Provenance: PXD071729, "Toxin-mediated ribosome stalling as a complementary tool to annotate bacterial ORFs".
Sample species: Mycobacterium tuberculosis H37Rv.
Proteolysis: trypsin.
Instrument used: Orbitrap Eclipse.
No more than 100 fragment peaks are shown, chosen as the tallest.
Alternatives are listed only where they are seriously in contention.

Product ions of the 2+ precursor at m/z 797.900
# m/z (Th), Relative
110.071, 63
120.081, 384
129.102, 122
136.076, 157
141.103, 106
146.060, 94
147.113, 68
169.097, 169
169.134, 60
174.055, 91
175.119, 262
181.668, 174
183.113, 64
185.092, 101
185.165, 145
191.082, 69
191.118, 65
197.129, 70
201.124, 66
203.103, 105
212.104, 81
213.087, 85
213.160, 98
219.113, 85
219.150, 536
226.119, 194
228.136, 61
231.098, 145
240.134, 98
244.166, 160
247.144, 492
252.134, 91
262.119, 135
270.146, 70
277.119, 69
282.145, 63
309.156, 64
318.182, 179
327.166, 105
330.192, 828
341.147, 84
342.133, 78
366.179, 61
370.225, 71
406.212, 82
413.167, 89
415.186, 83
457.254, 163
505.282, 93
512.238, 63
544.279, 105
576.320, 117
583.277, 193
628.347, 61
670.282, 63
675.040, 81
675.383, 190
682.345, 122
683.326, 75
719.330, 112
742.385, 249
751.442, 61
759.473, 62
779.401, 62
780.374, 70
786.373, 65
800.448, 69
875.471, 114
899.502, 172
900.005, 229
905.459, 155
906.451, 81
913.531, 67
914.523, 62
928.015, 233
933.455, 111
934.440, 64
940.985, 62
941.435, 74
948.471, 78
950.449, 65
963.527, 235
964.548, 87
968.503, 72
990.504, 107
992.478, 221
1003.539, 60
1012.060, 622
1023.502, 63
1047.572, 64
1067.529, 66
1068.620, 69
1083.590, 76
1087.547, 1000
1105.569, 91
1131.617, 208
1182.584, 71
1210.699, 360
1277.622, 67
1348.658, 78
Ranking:
#1 VFAW(kyn)PDAEVAVMGAK | 0.90
Formula: C73H111N17O21S; Calculated mass: 1593.7861 Da; Explained intensity: 30%; Bond coverage: 10 of 14; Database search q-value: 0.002; Source protein: Biotin-dependent acetyl-/propionyl-coenzyme A carboxylase beta6 subunit (accD6, P9WQH5); Location: 381-395; Protein's organism: Mycobacterium tuberculosis; Precursor neutral mass: 1593.785 Da
Fragment matches:
| m/z | ion |
|---|---|
| 147.113 | y1 |
| 406.212 | y4 |
| 505.282 | y5 |
| 576.320 | y6 |
| 675.383 | y7 |
| 875.471 | y9 |
| 990.504 | y10 |
| 1087.547 | y11 |
| 544.279 | y11++ |
| 1277.622 | y12 |
| 1348.658 | y13 |
| 247.144 | b2 |
| 318.182 | b3 |
| 129.102 | y1-H2O |
| 201.124 | y2-NH3 |
| 219.150 | a2 |
| 413.167 | int(PDAE) |
| 415.186 | int(DAEV) |
| 512.238 | int(PDAEV) |
| 583.277 | int(PDAEVA) |
| 120.081 | Imm-F |